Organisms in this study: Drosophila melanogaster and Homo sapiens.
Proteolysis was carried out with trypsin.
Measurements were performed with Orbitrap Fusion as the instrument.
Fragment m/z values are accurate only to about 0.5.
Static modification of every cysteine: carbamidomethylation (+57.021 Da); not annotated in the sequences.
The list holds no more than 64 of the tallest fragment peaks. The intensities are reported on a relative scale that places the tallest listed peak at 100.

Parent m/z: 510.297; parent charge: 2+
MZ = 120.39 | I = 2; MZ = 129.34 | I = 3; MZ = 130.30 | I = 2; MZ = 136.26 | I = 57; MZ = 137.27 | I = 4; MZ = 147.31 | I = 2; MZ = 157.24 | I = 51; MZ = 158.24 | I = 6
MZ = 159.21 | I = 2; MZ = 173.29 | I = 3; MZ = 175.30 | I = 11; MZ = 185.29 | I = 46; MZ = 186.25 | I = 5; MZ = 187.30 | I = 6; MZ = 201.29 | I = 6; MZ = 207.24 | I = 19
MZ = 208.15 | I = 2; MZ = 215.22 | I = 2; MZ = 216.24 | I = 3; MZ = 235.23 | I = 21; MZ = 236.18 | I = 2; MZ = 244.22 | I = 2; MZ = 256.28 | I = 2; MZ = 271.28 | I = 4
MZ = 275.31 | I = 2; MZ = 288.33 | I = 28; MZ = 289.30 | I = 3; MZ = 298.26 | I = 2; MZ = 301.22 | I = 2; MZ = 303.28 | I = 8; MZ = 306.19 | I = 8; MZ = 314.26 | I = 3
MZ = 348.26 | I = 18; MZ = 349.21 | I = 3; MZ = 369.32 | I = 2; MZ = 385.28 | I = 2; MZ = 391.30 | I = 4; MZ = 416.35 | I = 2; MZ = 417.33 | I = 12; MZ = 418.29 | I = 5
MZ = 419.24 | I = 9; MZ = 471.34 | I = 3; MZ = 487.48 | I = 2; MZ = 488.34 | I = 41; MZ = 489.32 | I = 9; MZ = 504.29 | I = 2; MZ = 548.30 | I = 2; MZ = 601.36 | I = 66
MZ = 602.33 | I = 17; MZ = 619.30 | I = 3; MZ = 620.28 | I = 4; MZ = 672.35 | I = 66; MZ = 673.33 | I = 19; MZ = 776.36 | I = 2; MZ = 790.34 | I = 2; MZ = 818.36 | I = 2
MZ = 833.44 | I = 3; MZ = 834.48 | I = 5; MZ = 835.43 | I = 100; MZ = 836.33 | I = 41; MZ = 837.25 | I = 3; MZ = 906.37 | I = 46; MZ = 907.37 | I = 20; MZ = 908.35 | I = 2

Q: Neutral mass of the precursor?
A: Using (m/z − 1.00728) × 2, the mass is 1018.579 Da.

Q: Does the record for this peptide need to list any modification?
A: No, nothing to report.

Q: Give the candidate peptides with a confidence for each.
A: IAYALAEIR (prob. 99%)

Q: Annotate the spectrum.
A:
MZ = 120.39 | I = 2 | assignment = ?; MZ = 129.34 | I = 3 | assignment = ?; MZ = 130.30 | I = 2 | assignment = ?; MZ = 136.26 | I = 57 | assignment = Y immonium; MZ = 137.27 | I = 4 | assignment = ?; MZ = 147.31 | I = 2 | assignment = ?; MZ = 157.24 | I = 51 | assignment = a2; MZ = 158.24 | I = 6 | assignment = ?
MZ = 159.21 | I = 2 | assignment = ?; MZ = 173.29 | I = 3 | assignment = ?; MZ = 175.30 | I = 11 | assignment = y1; MZ = 185.29 | I = 46 | assignment = b2; MZ = 186.25 | I = 5 | assignment = ?; MZ = 187.30 | I = 6 | assignment = ?; MZ = 201.29 | I = 6 | assignment = ?; MZ = 207.24 | I = 19 | assignment = ?
MZ = 208.15 | I = 2 | assignment = ?; MZ = 215.22 | I = 2 | assignment = ?; MZ = 216.24 | I = 3 | assignment = ?; MZ = 235.23 | I = 21 | assignment = ?; MZ = 236.18 | I = 2 | assignment = ?; MZ = 244.22 | I = 2 | assignment = ?; MZ = 256.28 | I = 2 | assignment = ?; MZ = 271.28 | I = 4 | assignment = y2-NH3
MZ = 275.31 | I = 2 | assignment = ?; MZ = 288.33 | I = 28 | assignment = y2; MZ = 289.30 | I = 3 | assignment = ?; MZ = 298.26 | I = 2 | assignment = ?; MZ = 301.22 | I = 2 | assignment = ?; MZ = 303.28 | I = 8 | assignment = ?; MZ = 306.19 | I = 8 | assignment = ?; MZ = 314.26 | I = 3 | assignment = ?
MZ = 348.26 | I = 18 | assignment = b3; MZ = 349.21 | I = 3 | assignment = ?; MZ = 369.32 | I = 2 | assignment = ?; MZ = 385.28 | I = 2 | assignment = ?; MZ = 391.30 | I = 4 | assignment = a4; MZ = 416.35 | I = 2 | assignment = ?; MZ = 417.33 | I = 12 | assignment = y3; MZ = 418.29 | I = 5 | assignment = ?
MZ = 419.24 | I = 9 | assignment = b4; MZ = 471.34 | I = 3 | assignment = y4-NH3; MZ = 487.48 | I = 2 | assignment = ?; MZ = 488.34 | I = 41 | assignment = y4; MZ = 489.32 | I = 9 | assignment = y4 isotope; MZ = 504.29 | I = 2 | assignment = ?; MZ = 548.30 | I = 2 | assignment = ?; MZ = 601.36 | I = 66 | assignment = y5
MZ = 602.33 | I = 17 | assignment = y5 isotope; MZ = 619.30 | I = 3 | assignment = ?; MZ = 620.28 | I = 4 | assignment = ?; MZ = 672.35 | I = 66 | assignment = y6; MZ = 673.33 | I = 19 | assignment = y6 isotope; MZ = 776.36 | I = 2 | assignment = ?; MZ = 790.34 | I = 2 | assignment = ?; MZ = 818.36 | I = 2 | assignment = ?
MZ = 833.44 | I = 3 | assignment = ?; MZ = 834.48 | I = 5 | assignment = ?; MZ = 835.43 | I = 100 | assignment = y7; MZ = 836.33 | I = 41 | assignment = y7 isotope; MZ = 837.25 | I = 3 | assignment = ?; MZ = 906.37 | I = 46 | assignment = y8; MZ = 907.37 | I = 20 | assignment = y8 isotope; MZ = 908.35 | I = 2 | assignment = ?